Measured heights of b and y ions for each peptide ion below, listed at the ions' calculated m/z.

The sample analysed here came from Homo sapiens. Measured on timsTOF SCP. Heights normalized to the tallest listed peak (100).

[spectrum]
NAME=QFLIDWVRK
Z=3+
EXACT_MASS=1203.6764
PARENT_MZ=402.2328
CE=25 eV
m/e|intensity|ion
303.214|64.0|y2
352.198|72.0|y5++
402.282|85.6|y3
465.282|94.4|y7++
529.793|7.2|b8++
588.362|100.0|y4
703.389|56.8|y5
816.473|80.0|y6
929.557|40.8|y7

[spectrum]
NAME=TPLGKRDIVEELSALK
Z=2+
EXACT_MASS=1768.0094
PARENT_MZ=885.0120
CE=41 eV
m/e|intensity|ion
260.197|57.6|y2
418.266|51.5|y4
497.308|28.8|b5
660.393|93.9|y6
768.436|69.7|b7
789.435|100.0|y7
1116.615|50.0|y10
1438.790|36.4|b13

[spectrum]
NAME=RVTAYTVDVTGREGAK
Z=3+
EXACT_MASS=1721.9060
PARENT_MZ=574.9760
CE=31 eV
m/e|intensity|ion
275.171|13.5|y3
346.690|3.0|b6++
357.224|19.2|b3
359.696|26.0|y7++
396.224|61.5|b7++
404.214|27.6|y4
409.230|46.1|y8++
428.262|83.7|b4
453.738|31.2|b8++
466.743|42.6|y9++
516.278|43.6|y10++
553.796|35.8|b10++
560.315|17.6|y5
566.801|48.2|y11++
591.325|100.0|b5
617.337|32.3|y6
648.333|48.5|y12++
660.357|22.5|b12++
692.373|69.1|b6
718.384|68.0|y7
724.878|33.3|b13++
753.389|18.2|b14++
788.908|27.6|b15++
791.441|26.3|b7
817.453|41.7|y8
906.468|41.7|b8
932.480|74.5|y9
1005.536|17.9|b9
1031.548|11.7|y10
1132.596|14.1|y11

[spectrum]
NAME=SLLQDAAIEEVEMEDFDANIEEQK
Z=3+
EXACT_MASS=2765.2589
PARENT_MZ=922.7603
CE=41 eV
m/e|intensity|ion
314.207|71.3|b3
442.266|7.4|b4
604.775|100.0|y10++
646.341|97.6|y5
699.367|40.2|b7
1093.516|68.8|y9

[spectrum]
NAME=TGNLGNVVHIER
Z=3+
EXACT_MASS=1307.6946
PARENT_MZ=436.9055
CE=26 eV
m/e|intensity|ion
273.119|21.1|b3
277.656|63.6|y4++
304.162|27.6|y2
327.190|65.1|y5++
376.724|41.5|y6++
417.246|37.1|y3
433.746|36.7|y7++
462.257|94.2|y8++
518.799|45.5|y9++
554.305|100.0|y4
557.268|8.0|b6
567.799|43.6|b11++
575.820|18.5|y10++
604.331|53.1|y11++
653.373|52.0|y5
752.441|52.0|y6
866.484|31.3|y7
923.506|40.4|y8
1036.590|8.4|y9

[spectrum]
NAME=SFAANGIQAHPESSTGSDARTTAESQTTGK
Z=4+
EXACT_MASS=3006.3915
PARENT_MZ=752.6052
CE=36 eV
m/e|intensity|ion
235.108|37.7|b2
305.182|49.1|y3
306.145|65.3|b3
377.182|55.1|b4
548.246|29.9|b6
621.320|30.5|y6
625.820|91.6|y12++
778.360|100.0|b16++
805.884|47.9|y16++
821.400|78.5|y8
1005.964|12.0|y20++
1259.094|29.9|y25++

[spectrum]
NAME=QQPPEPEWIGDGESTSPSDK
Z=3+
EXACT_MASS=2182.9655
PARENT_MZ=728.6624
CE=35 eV
m/e|intensity|ion
349.172|40.2|y3
354.177|34.1|b3
361.172|55.3|y7++
446.225|84.1|y4
454.204|75.0|y9++
511.717|53.8|y10++
533.257|64.4|y5
580.273|48.5|b5
596.770|100.0|y12++
634.304|18.9|y6
689.810|77.3|y13++
721.336|49.2|y7
806.368|52.3|b7
907.400|35.6|y9
992.447|43.2|b8
1022.427|75.0|y10
1028.461|50.0|y19++
1079.449|9.1|y11
1162.553|28.0|b10